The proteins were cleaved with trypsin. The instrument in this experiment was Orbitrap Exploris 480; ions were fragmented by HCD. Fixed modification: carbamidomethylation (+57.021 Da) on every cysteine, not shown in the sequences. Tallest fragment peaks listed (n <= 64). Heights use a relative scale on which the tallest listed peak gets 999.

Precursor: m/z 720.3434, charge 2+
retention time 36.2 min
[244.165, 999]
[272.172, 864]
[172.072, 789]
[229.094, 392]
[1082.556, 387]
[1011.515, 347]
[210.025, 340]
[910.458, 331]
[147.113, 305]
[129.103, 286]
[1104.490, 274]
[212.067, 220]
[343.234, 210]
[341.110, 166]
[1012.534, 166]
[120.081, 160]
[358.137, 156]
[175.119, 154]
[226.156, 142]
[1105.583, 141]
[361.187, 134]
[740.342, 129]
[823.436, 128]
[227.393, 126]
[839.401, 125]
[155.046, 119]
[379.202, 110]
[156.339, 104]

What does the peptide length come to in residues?
14 residues long.

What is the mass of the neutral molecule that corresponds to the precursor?
Neutral mass: 1438.672 Da; formula: (m/z − 1.00728) × 2.

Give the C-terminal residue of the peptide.
K, that is, lysine.

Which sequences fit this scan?
#1 NGGEATSGFFEVPK | 0.99

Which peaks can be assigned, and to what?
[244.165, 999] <y2>
[272.172, 864] <?>
[172.072, 789] <b2>
[229.094, 392] <b3>
[1082.556, 387] <y10>
[1011.515, 347] <y9>
[210.025, 340] <?>
[910.458, 331] <?>
[147.113, 305] <y1>
[129.103, 286] <y1-18>
[1104.490, 274] <?>
[212.067, 220] <b3-17>
[343.234, 210] <y3>
[341.110, 166] <b4-17>
[1012.534, 166] <?>
[120.081, 160] <imm F>
[358.137, 156] <b4>
[175.119, 154] <?>
[226.156, 142] <y2-18>
[1105.583, 141] <?>
[361.187, 134] <?>
[740.342, 129] <?>
[823.436, 128] <y7>
[227.393, 126] <?>
[839.401, 125] <?>
[155.046, 119] <b2-17>
[379.202, 110] <?>
[156.339, 104] <?>